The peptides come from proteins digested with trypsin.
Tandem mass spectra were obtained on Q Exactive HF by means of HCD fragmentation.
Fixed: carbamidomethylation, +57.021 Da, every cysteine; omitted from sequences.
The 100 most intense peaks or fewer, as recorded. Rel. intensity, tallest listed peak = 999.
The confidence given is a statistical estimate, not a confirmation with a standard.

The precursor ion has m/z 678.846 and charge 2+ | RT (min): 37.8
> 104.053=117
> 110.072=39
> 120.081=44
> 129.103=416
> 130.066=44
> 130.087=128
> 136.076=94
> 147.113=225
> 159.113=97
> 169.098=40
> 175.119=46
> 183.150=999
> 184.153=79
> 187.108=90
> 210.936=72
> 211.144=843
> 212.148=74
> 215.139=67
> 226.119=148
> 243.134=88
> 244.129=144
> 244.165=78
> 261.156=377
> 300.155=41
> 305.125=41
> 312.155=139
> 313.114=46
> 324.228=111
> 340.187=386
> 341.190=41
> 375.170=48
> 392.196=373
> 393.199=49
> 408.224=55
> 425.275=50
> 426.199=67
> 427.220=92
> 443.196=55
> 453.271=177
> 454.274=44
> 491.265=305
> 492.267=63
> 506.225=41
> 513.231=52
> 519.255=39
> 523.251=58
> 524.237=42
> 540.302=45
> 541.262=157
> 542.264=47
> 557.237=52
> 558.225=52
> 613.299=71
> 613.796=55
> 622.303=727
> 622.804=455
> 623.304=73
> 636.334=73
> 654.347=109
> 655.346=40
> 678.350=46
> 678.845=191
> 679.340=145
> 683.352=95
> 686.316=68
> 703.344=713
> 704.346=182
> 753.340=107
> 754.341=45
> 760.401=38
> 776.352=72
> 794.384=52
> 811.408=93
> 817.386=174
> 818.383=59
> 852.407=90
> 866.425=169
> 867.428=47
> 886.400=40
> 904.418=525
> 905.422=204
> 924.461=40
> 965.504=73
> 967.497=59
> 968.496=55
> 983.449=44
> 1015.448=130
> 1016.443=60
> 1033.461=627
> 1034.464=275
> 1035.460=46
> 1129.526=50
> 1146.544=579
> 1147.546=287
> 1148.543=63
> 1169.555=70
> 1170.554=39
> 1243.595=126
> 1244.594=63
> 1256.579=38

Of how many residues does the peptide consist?
Peptide length = 12 residues.

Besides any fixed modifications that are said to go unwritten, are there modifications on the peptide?
None to report.

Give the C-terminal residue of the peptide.
That is lysine (K).

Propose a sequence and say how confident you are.
#1 LPLESNPDVMNK	firm, 99%

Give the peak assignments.
104.053 M immonium, 129.103 y1-H2O, 130.087 y1-NH3, 147.113 y1, 183.150 a2, 184.153 a2 13C, 211.144 b2, 212.148 b2 13C, 215.139 int. LE-CO, 243.134 int. LE, 244.129 y2-NH3, 261.156 y2, 312.155 int. PDV, 324.228 b3, 340.187 int. PLE, 341.190 int. PLE 13C, 375.170 y3-NH3, 392.196 y3, 393.199 y3 13C, 425.275 a4, 426.199 int. NPDV, 427.220 int. PLES, 443.196 int. PDVM, 453.271 b4, 454.274 b4 13C, 491.265 y4, 492.267 y4 13C, 540.302 b5, 541.262 int. PLESN, 542.264 int. PLESN 13C, 557.237 int. PDVMN, 613.299 y11-H2O^2, 613.796 y11-H2O^2 13C, 622.303 y11^2, 622.804 y11^2 13C, 623.304 y11^2 13C2, 636.334 b6-H2O, 654.347 b6, 655.346 b6 13C, 678.845 p^2, 686.316 y6-NH3, 703.344 y6, 704.346 y6 13C, 817.386 y7, 818.383 y7 13C, 866.425 b8, 867.428 b8 13C, 886.400 y8-H2O, 904.418 y8, 905.422 y8 13C, 1015.448 y9-H2O, 1033.461 y9, 1034.464 y9 13C, 1035.460 y9 13C2, 1129.526 y10-NH3, 1146.544 y10, 1147.546 y10 13C, 1148.543 y10 13C2, 1243.595 y11, 1244.594 y11 13C

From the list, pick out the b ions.
b2, b3, b4, b5, b6 and b8.

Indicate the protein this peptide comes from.
Ubiquitin carboxyl-terminal hydrolase (LOC116287341, A0A6P8H347, Actinia tenebrosa), residues 8 to 19.

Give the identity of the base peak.
m/z 183.150 corresponds to a2, i.e. the first 2 residues (LP), charge 1+, minus CO.

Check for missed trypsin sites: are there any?
None.